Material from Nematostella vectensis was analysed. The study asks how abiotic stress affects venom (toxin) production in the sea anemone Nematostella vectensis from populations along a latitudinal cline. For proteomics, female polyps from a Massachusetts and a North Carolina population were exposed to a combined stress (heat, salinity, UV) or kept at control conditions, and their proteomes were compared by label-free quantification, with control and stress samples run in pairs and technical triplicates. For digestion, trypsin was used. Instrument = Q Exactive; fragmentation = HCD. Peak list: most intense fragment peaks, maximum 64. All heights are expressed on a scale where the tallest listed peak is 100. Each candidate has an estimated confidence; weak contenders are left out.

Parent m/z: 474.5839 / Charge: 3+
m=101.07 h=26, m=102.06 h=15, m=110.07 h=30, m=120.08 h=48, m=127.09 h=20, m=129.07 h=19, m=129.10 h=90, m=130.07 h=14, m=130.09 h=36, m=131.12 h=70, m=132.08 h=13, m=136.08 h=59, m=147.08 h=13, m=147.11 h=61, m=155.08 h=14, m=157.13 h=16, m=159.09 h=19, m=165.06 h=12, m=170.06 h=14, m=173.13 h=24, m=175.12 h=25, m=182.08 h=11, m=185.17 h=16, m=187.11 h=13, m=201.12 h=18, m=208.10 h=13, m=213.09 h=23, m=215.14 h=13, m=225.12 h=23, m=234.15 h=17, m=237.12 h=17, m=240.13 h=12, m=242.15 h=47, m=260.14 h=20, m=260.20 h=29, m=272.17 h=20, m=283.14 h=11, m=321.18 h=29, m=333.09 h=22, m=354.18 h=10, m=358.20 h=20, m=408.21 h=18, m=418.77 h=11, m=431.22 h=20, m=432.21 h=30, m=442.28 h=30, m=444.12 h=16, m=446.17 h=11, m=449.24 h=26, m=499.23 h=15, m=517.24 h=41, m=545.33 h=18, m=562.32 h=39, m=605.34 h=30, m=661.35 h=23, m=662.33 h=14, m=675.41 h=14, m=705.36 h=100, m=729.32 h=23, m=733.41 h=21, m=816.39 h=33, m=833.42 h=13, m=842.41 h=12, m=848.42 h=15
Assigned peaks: 101.07: immonium Q | 102.06: a(1) | 129.10: y(1)-18 | 130.09: y(1)-17 | 136.08: immonium Y | 147.11: y(1) | 225.12: y(4)^2 | 234.15: y(2) | 321.18: y(3) | 354.18: b(3)-18 | 431.22: y(4)-18 | 432.21: y(4)-17 | 449.24: y(4) | 517.24: b(4)-18 | 562.32: y(5) | 675.41: y(6) | 729.32: b(6)-18 | 842.41: b(7)-18
Matches: {"ENKYPDILQSSK": 0.99}
Chemical formula: C62H100N16O22
Theoretical neutral mass: 1420.7198 Da
Mass error: +7.1 ppm
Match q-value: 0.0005
Protein: Three-domain arginine kinase (I0FXI8)
Location: 29-40
Taxon: Nematostella vectensis